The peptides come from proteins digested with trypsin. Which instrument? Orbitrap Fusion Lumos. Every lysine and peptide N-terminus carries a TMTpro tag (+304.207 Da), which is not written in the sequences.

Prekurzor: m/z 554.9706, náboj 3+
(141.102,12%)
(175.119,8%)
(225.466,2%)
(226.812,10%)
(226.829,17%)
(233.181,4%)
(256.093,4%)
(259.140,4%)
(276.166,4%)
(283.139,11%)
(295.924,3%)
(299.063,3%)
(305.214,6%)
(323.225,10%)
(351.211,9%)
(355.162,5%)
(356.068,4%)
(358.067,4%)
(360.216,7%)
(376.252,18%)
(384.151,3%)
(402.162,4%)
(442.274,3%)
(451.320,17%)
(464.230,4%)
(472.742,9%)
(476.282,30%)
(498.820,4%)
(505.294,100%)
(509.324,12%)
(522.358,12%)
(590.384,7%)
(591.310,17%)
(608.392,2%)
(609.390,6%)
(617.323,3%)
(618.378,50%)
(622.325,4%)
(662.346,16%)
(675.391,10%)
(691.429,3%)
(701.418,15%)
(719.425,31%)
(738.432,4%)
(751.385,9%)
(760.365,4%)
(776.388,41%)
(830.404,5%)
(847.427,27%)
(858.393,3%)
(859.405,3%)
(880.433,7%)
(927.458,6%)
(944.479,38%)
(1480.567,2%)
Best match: AEITPANADTVTR
Assignment confidence: almost certain, 99%
Elemental formula: C64[13C]7H120N18[15N]2O25 | Theoretical neutral mass: 1661.8909 Da | Precursor mass error: -0.6 ppm | Explained intensity: 69% | Bond coverage: 11 of 12 | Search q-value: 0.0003 | Residues whose order the peaks leave open: T10-V11
Fragment annotation: 175.119 is y1 | 259.140 is y2-NH3 | 276.166 is y2 | 283.139 is int PAN | 305.214 is cleaved tag | 376.252 is b1 | 402.162 is int NADT | 464.230 is y9-NH3++ | 472.742 is y9++ | 476.282 is y4 | 505.294 is b2 | 590.384 is a3 | 591.310 is y5 | 618.378 is b3 | 662.346 is y6 | 691.429 is a4 | 701.418 is b4-H2O | 719.425 is b4 | 776.388 is y7 | 830.404 is y8-NH3 | 847.427 is y8 | 927.458 is y9-NH3 | 944.479 is y9